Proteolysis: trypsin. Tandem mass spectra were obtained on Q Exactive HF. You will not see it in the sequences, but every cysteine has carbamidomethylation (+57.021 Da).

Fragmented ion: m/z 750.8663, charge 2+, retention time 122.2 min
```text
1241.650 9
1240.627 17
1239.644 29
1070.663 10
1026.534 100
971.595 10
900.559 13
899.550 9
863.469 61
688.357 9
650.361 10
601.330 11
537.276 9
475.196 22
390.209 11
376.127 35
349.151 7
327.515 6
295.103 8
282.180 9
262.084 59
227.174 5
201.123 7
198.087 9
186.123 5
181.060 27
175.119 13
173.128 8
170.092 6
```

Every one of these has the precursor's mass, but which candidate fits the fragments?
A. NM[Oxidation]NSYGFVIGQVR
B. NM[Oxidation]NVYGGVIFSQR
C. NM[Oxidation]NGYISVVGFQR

B, NM[Oxidation]NVYGGVIFSQR. Number of matched b and y ions: 4 for A, 10 for B and 4 for C.

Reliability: almost certain
Explained peaks: y1 (175.119), b2-CH4SO (198.087), b2 (262.084), b3 (376.127), y3 (390.209), b4 (475.196), y4 (537.276), y5 (650.361), y8 (863.469), y9 (1026.534), y11 (1239.644)